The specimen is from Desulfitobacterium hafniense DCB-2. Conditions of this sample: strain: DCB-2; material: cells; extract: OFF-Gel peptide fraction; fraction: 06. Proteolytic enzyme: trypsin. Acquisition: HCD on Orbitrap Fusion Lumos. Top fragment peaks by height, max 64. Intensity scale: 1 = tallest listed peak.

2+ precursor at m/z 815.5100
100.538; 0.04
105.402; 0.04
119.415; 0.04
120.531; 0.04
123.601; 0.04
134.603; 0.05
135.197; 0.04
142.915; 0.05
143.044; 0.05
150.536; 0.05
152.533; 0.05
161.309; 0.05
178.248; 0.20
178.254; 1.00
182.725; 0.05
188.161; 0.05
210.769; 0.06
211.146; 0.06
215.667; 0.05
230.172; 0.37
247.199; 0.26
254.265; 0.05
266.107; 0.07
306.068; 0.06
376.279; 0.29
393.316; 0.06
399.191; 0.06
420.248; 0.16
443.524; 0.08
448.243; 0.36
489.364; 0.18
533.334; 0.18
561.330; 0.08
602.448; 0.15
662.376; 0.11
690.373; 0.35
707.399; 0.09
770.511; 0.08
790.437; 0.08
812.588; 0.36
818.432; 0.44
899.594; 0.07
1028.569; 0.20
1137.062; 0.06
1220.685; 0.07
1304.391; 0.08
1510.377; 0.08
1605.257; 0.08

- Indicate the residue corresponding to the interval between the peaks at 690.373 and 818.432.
  The gap equals 128.059 and corresponds to glutamine (Q), which has a residue mass of 128.059.

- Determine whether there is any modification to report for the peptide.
  Yes, report a TMT 6/10/11-plex tag on the N-terminus, dioxidation on W1 and a TMT 6/10/11-plex tag on K9.

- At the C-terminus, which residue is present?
  Lysine [K].

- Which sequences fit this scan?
  [+229.1629]-W[+31.9898]IEQPLLLK[+229.1629] - 0.90

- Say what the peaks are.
  211.146  int. PL
230.172  whole tag
376.279  y1
420.248  a1
448.243  b1
489.364  y2
533.334  a2
561.330  b2
602.448  y3
662.376  a3
690.373  b3
790.437  a4
812.588  y5
818.432  b4
1028.569  b6

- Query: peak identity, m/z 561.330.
  The peak at m/z 561.330 is the ion b2, which here means the first 2 residues (WI), charge 1+.